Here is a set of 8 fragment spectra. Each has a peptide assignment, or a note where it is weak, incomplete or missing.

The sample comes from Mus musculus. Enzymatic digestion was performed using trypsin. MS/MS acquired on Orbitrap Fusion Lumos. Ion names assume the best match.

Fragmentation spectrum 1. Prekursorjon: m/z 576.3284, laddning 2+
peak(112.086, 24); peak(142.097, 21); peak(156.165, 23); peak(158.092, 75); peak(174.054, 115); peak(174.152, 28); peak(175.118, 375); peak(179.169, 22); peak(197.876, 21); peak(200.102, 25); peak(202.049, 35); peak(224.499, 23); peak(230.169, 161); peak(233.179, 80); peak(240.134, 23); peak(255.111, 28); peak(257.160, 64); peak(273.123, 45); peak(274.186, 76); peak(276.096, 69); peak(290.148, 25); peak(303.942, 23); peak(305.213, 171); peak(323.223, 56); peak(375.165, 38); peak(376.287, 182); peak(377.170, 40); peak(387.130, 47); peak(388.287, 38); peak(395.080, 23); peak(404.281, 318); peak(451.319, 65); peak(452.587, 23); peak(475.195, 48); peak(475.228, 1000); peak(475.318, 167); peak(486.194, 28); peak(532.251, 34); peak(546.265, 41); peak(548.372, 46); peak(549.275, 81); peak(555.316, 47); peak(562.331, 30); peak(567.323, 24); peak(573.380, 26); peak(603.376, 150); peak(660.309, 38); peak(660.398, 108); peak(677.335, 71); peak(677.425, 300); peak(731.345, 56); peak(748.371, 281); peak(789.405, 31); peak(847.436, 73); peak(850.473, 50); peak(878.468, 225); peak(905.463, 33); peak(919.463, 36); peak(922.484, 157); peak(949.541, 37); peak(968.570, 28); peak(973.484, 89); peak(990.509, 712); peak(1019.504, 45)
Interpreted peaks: 475.228 is y3-NH3, 175.118 is y1, 404.281 is b1, 748.371 is y6, 878.468 is b5, 376.287 is a1, 305.213 is whole tag, 475.318 is b2, 603.376 is b3, 660.398 is b4, 549.275 is y4, 274.186 is y2, 158.092 is y1-NH3, 677.335 is y5, 276.096 is internal GW[Dioxidation], 257.160 is y2-NH3, 731.345 is y6-NH3, 850.473 is a5, 475.195 is internal AQGW[Dioxidation], 660.309 is y5-NH3, 375.165 is internal GW[Dioxidation]V, 532.251 is y4-NH3, 200.102 is internal AQ, 112.086 is R-NH3 immonium, 567.323 is precursor-H2O++
Putative IDs: {"[TMTpro]-VAQGW[Dioxidation]VR": 0.90}
Molecular formula: C45[13C]7H83N13[15N]2O14
Monoisotopic mass: 1150.6419 Da
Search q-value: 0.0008

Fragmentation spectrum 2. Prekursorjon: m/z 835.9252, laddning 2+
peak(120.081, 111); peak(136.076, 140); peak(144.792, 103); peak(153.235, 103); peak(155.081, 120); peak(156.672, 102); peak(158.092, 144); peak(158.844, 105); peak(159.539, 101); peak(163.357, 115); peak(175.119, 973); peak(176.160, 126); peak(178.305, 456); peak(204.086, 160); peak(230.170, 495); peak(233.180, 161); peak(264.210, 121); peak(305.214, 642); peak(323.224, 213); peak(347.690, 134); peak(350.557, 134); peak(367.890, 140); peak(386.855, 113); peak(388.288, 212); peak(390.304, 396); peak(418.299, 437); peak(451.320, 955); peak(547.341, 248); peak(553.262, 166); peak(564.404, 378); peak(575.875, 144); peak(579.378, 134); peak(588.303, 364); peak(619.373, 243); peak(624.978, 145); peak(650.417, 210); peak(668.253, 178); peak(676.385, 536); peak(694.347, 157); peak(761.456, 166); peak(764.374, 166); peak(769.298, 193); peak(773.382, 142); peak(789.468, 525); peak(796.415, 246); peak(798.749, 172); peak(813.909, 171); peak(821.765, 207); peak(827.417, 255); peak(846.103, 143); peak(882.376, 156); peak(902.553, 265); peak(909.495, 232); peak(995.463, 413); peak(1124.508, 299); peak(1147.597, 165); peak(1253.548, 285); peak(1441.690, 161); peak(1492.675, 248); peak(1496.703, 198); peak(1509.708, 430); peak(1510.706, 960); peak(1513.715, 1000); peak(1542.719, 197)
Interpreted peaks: 175.119 is y1, 305.214 is whole tag, 676.385 is b3, 789.468 is b4, 418.299 is b1, 995.463 is y8, 390.304 is a1, 1124.508 is y9, 1253.548 is y10, 902.553 is b5, 827.417 is precursor-NH3++, 547.341 is b2, 769.298 is y6, 668.253 is y5, 882.376 is y7, 158.092 is y1-NH3
Putative IDs: {"[+304.2071]-LEELLTTQC[+45.9877]DR": 0.90}

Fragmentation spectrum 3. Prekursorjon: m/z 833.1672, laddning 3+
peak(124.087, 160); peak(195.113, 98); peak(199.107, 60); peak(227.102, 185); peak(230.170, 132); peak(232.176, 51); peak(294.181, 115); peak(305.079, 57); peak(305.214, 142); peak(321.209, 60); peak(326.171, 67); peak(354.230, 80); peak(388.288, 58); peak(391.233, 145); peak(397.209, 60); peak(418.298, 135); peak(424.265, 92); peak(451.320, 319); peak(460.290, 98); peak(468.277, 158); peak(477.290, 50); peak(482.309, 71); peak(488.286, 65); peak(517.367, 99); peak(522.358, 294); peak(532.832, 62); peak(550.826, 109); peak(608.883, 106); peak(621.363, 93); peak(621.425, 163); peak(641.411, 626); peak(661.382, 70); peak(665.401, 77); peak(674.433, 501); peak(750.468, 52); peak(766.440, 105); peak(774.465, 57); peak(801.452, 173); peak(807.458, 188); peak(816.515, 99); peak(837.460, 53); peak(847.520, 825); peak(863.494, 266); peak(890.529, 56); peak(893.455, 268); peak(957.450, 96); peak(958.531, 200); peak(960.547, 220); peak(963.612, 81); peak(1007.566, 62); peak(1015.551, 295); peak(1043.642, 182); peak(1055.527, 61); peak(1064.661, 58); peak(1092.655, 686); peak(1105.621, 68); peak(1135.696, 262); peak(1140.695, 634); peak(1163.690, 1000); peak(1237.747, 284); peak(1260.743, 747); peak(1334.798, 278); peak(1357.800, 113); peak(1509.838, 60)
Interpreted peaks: 1163.690 is b5, 847.520 is y5, 1260.743 is b6, 1092.655 is b4, 1140.695 is y8, 451.320 is y1, 522.358 is y2, 1237.747 is y9, 1334.798 is y10, 1135.696 is a5, 227.102 is internal PE, 1043.642 is y7, 621.425 is y3, 391.233 is internal PPPV, 305.214 is whole tag, 294.181 is internal PPV, 1357.800 is b7, 195.113 is internal PP, 424.265 is y5++, 963.612 is b3, 482.309 is b3++, 326.171 is internal VPE, 488.286 is internal PPPPV, 397.209 is internal PEVA, 199.107 is internal PE-CO, 1064.661 is a4, 750.468 is y4
Putative IDs: {"[TMTpro]-PK[TMTpro]EEAPPPPVPEVAK[TMTpro]": 0.99}
Molecular formula: C97[13C]21H192N20[15N]6O31
Monoisotopic mass: 2496.4773 Da
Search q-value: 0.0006

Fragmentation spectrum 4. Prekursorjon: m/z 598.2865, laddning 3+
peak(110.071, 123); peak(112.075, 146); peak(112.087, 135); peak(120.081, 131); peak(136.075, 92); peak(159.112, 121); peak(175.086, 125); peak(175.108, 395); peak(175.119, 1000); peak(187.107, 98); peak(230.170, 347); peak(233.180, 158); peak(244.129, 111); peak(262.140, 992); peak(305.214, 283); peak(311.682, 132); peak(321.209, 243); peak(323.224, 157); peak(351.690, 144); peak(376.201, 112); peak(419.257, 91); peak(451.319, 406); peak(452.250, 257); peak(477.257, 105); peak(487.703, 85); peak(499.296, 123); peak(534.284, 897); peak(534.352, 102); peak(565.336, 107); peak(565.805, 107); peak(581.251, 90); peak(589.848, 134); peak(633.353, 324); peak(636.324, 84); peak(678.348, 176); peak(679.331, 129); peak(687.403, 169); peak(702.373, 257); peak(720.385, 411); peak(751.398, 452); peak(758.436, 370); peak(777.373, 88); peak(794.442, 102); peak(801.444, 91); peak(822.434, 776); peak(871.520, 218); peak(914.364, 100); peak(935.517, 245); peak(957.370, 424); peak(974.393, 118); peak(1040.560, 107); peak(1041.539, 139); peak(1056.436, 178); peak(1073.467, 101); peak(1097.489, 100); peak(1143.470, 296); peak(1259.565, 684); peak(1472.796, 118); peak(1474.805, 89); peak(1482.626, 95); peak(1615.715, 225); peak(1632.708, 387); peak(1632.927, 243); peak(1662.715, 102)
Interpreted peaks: 175.119 is y1, 534.284 is b3, 1259.565 is y9, 957.370 is y6-NH3, 720.385 is b5, 633.353 is b4, 1143.470 is y8-NH3, 305.214 is whole tag, 702.373 is b5-H2O, 1056.436 is y7-NH3, 678.348 is y4-H2O, 112.087 is R-NH3 immonium, 679.331 is y4-NH3, 974.393 is y6, 477.257 is y3-NH3, 1073.467 is y7, 1097.489 is b8, 136.075 is Y immonium, 419.257 is b2, 801.444 is b6-H2O, 487.703 is y6++
Putative IDs: {"[+304.2071]-GGDVSVC[+45.9877]EW[+15.9949]YRR": 0.40}

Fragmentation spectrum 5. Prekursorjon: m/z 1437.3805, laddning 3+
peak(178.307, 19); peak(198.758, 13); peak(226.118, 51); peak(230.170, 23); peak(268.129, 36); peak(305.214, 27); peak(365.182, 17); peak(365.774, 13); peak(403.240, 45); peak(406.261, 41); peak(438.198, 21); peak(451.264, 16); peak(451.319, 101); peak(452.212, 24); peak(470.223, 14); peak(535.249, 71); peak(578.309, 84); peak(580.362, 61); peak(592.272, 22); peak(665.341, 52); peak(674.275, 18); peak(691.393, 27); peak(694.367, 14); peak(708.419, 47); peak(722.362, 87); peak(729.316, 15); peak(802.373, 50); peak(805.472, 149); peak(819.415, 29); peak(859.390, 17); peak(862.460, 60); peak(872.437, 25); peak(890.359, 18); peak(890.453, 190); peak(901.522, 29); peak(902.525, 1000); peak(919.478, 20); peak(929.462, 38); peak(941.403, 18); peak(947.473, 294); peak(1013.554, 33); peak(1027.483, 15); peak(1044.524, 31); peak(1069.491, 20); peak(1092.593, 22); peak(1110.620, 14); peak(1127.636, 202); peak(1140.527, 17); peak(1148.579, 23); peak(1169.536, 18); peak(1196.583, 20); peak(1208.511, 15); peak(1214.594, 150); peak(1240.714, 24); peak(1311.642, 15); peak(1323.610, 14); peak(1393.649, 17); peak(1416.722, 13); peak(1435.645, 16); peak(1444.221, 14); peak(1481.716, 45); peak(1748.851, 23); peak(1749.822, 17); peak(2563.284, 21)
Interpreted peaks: 902.525 is y5, 947.473 is b8, 1127.636 is y7, 890.453 is b7, 1214.594 is b11, 805.472 is y4, 451.319 is y1, 722.362 is b5, 578.309 is b3, 535.249 is internal PP[Oxidation]GPP[Oxidation]G, 580.362 is y2, 862.460 is a7, 665.341 is b4, 226.118 is internal PQ, 708.419 is y3, 403.240 is y4++, 1481.716 is b14, 406.261 is b1, 929.462 is b8-H2O, 268.129 is internal GPP[Oxidation], 1013.554 is y6-NH3, 1044.524 is b9, 819.415 is b6, 691.393 is y3-NH3, 305.214 is whole tag, 872.437 is b7-H2O, 1240.714 is y8, 452.212 is internal PPQE, 1748.851 is b17, 438.198 is internal P[Oxidation]GPP[Oxidation]G, 919.478 is a8, 1196.583 is b11-H2O, 365.182 is internal PP[Oxidation]GP, 1311.642 is b12, 694.367 is a5
Putative IDs: {"[TMTpro]-TGDSGPAGPP[Oxidation]GPP[Oxidation]GPP[Oxidation]GP[Oxidation]PGPPSGGYDFSFLPQPPQEK[TMTpro]": 0.30, "[TMTpro]-TGDSGPAGPP[Oxidation]GPP[Oxidation]GP[Oxidation]PGPP[Oxidation]GPPSGGYDFSFLPQPPQEK[TMTpro]": 0.30, "[TMTpro]-TGDSGPAGPP[Oxidation]GPP[Oxidation]GPPGP[Oxidation]P[Oxidation]GPPSGGYDFSFLPQPPQEK[TMTpro]": 0.05, "[TMTpro]-TGDSGPAGPP[Oxidation]GPP[Oxidation]GP[Oxidation]P[Oxidation]GPPGPPSGGYDFSFLPQPPQEK[TMTpro]": 0.05}

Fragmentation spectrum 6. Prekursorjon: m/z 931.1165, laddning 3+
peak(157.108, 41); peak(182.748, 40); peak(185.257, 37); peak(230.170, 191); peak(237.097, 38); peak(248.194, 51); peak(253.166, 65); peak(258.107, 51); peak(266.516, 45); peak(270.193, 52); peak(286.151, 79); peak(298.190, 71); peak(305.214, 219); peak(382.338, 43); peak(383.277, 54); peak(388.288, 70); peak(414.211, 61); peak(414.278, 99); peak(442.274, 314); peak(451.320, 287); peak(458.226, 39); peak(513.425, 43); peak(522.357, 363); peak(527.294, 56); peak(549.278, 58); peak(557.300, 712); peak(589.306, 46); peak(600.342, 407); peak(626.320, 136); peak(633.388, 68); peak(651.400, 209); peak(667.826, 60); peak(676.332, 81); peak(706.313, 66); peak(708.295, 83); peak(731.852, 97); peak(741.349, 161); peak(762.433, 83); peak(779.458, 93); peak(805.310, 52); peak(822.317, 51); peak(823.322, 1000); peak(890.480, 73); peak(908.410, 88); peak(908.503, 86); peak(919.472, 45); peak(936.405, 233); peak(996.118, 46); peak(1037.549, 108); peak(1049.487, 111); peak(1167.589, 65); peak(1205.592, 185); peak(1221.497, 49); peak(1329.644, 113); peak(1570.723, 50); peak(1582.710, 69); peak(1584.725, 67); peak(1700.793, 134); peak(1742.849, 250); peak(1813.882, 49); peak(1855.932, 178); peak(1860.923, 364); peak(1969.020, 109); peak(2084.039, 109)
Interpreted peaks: 823.322 is b4, 557.300 is b2, 522.357 is y2, 442.274 is b1, 451.320 is y1, 1742.849 is y11, 936.405 is b5, 305.214 is whole tag, 651.400 is y3, 1205.592 is b7, 1855.932 is y12, 1329.644 is y8, 1049.487 is b6, 2084.039 is y14, 1969.020 is y13, 1037.549 is y6, 414.278 is a1, 731.852 is b9++, 779.458 is y4, 908.410 is a5, 908.503 is y5, 762.433 is y4-NH3, 708.295 is b3, 286.151 is internal RE, 633.388 is y3-H2O, 253.166 is y2-NH3++, 414.211 is internal REQ, 667.826 is b8++, 527.294 is internal LREQ, 383.277 is internal LLR, 805.310 is b4-H2O, 270.193 is internal LR, 258.107 is internal EQ, 919.472 is y12-H2O++
Putative IDs: {"[+304.2071]-HDC[+47.9847]DLLREQYEEEQEAK[+304.2071]": 0.40}

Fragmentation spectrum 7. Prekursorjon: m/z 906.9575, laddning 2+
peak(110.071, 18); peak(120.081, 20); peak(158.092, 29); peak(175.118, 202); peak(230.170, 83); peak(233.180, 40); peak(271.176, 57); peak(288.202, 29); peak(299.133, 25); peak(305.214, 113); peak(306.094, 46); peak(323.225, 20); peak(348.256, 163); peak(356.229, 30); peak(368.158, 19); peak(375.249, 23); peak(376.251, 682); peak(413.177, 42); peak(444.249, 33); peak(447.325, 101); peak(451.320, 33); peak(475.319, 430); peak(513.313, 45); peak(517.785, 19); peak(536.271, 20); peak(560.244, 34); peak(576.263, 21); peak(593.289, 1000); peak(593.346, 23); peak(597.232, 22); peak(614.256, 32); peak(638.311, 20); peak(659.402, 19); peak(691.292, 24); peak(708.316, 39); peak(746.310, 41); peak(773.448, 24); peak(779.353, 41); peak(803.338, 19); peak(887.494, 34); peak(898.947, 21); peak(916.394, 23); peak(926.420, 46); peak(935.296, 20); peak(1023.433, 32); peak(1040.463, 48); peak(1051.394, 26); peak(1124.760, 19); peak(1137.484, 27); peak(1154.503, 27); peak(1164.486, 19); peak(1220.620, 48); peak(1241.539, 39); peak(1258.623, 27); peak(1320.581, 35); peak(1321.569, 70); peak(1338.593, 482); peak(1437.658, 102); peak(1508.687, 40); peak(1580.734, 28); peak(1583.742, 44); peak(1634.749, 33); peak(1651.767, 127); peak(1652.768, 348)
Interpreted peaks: 593.289 is y5, 376.251 is b1, 1338.593 is y12, 475.319 is b2, 175.118 is y1, 348.256 is a1, 305.214 is whole tag, 1437.658 is y13, 447.325 is a2, 1321.569 is y12-NH3, 271.176 is y2-NH3, 1220.620 is b9, 1040.463 is y9, 306.094 is internal GC[+45.9877]V, 926.420 is y8, 413.177 is internal PSNN, 779.353 is y7, 1508.687 is b12-NH3, 708.316 is y6, 1241.539 is y11, 1320.581 is y12-H2O, 887.494 is b6, 560.244 is internal PSNNF, 1023.433 is y9-NH3, 158.092 is y1-NH3, 288.202 is y2, 1137.484 is y10-NH3, 1154.503 is y10, 299.133 is internal PSN, 691.292 is y6-NH3, 773.448 is b5, 576.263 is y5-NH3, 536.271 is y4, 120.081 is F immonium, 659.402 is b4
Putative IDs: {"[+304.2071]-AVPSNNFADGC[+45.9877]VLR": 0.90}

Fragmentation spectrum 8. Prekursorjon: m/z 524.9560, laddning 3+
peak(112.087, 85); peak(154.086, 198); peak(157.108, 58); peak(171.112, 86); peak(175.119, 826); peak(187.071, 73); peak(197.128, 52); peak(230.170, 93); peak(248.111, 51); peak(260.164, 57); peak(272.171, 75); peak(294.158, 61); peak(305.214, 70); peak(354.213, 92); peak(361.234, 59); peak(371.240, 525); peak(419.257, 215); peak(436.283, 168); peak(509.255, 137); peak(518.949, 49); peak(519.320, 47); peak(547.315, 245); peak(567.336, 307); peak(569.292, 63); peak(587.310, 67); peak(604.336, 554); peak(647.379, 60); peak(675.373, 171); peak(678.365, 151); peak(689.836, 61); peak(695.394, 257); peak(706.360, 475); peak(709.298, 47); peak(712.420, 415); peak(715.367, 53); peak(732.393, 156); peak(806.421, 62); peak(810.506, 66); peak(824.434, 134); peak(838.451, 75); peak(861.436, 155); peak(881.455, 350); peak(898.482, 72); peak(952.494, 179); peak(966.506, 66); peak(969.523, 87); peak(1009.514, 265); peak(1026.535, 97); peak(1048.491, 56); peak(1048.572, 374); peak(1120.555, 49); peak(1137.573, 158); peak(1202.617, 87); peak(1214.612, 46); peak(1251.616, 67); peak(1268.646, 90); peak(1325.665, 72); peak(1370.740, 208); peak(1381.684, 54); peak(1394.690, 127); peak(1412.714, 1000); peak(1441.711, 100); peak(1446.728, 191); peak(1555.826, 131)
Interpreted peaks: 175.119 is y1, 604.336 is b3, 371.240 is y3, 712.420 is y6, 881.455 is y8-NH3, 567.336 is y5-NH3, 1009.514 is y10-NH3, 695.394 is y6-NH3, 547.315 is b2, 419.257 is b1, 952.494 is y9-NH3, 675.373 is b4, 1137.573 is y11-NH3, 732.393 is b5, 861.436 is b6, 824.434 is y7-NH3, 1026.535 is y10, 354.213 is y3-NH3, 1202.617 is b9, 969.523 is y9, 112.087 is R-NH3 immonium, 187.071 is internal GE, 898.482 is y8, 305.214 is whole tag, 587.310 is b3-NH3, 569.292 is y11-NH3++, 647.379 is a4, 157.108 is y1-H2O, 715.367 is b5-NH3, 197.128 is internal PV, 518.949 is precursor-H2O+++, 519.320 is a2
Putative IDs: {"[TMTpro]-NQGAGEQGRPVR": 0.99}
Molecular formula: C58[13C]7H110N22[15N]2O21
Monoisotopic mass: 1571.8453 Da
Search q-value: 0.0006